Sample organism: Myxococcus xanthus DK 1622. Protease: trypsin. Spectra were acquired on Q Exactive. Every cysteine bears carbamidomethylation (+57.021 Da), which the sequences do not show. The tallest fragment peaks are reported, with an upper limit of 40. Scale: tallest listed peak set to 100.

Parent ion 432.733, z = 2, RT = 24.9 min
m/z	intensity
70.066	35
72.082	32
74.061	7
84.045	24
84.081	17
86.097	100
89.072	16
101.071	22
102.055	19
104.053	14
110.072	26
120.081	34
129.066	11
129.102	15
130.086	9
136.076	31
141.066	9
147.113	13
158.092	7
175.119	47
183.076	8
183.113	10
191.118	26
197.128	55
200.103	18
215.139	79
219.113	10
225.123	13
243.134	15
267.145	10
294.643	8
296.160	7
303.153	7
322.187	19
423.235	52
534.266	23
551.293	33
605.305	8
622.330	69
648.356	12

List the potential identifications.
  ELAQTFR 0.99

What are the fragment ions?
immonium L/I 86.097
a2 215.139
y5 622.330
y3 423.235
y1 175.119
immonium F 120.081
y4 551.293
immonium E-H2O 84.045
y4-NH3 534.266
immonium Q 101.071
y2 322.187
a1 102.055
internal-AQ 200.103
b2 243.134
b2-H2O 225.123
y4-H2O++ 267.145
y5-NH3 605.305
y1-NH3 158.092
b3-H2O 296.160
immonium T 74.061
y5-NH3++ 303.153

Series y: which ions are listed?
y1, y2, y3, y4 and y5.

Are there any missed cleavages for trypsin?
There are none.

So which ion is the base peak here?
The ion at m/z 86.097 is immonium L/I, corresponding to the immonium ion of leucine or isoleucine.